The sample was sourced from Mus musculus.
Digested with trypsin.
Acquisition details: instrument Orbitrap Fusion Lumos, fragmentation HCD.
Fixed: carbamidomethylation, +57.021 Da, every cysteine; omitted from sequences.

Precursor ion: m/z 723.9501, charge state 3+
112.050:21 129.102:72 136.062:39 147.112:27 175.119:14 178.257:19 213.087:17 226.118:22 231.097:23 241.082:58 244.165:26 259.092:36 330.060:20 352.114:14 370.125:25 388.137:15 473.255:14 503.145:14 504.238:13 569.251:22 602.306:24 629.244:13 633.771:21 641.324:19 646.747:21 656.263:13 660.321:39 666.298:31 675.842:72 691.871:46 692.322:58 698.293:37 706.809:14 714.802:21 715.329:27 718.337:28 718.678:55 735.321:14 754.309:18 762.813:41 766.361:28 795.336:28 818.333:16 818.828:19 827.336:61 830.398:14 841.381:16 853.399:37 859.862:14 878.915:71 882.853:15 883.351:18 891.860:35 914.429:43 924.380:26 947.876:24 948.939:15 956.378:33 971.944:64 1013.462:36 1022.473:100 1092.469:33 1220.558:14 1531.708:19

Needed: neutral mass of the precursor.
2168.828 Da, where the mass equals 3 times (m/z − 1.00728).

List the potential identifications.
EEEEEEEENRM[+15.9949]SEEAER 99%

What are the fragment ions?
827.336 -> y13 2+, 241.082 -> b2-H2O, 762.813 -> y12 2+, 698.293 -> y11 2+, 259.092 -> b2, 891.860 -> y14 2+, 956.378 -> y15 2+, 666.298 -> y11-CH4SO 2+, 795.336 -> y13-CH4SO 2+, 924.380 -> y15-CH4SO 2+, 370.125 -> b3-H2O, 231.097 -> a2, 569.251 -> y9 2+, 633.771 -> y10 2+, 818.828 -> y13-NH3 2+, 883.351 -> y14-NH3 2+, 818.333 -> y13-H2O 2+, 882.853 -> y14-H2O 2+, 388.137 -> b3, 859.862 -> y14-CH4SO 2+, 175.119 -> y1, 504.238 -> y4

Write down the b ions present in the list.
b2 and b3.